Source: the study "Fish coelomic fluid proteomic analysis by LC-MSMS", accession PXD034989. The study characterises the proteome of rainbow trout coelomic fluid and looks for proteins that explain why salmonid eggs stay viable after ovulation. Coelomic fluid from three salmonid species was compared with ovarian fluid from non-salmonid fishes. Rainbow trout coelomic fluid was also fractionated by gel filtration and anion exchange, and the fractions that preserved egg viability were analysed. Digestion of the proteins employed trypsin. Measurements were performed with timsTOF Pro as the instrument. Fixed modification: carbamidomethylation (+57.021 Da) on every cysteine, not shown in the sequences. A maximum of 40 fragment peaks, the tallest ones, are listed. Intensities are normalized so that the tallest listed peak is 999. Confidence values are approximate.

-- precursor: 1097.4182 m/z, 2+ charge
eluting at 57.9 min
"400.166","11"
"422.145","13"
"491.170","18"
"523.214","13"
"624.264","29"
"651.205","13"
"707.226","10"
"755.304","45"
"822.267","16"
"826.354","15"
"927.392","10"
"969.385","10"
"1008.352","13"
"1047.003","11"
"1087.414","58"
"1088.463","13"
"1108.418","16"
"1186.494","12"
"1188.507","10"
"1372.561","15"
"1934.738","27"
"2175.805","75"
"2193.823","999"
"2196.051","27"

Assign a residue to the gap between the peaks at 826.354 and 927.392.
Gap of 101.038 observed, consistent with residue mass 101.048 for threonine (T).

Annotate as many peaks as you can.
y4 523.214; y5 +T 624.264; y6 +M 755.304; y7 +A 826.354; y8 +T 927.392; y9 +C 1087.414; y10 +V 1186.494; y11 +W 1372.561; y16 1934.738; b4 491.170; b5 +C 651.205; b7 +GN 822.267; b8 +W 1008.352; precursor 2193.823

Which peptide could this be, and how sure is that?
1. CVCACGNWVCTAMTCTDK: 0.99

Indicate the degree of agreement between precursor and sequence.
Calculated m/z 1097.4193 implies an error of -1.0 ppm.

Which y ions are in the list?
y4, y5, y6, y7, y8, y9, y10, y11 and y16.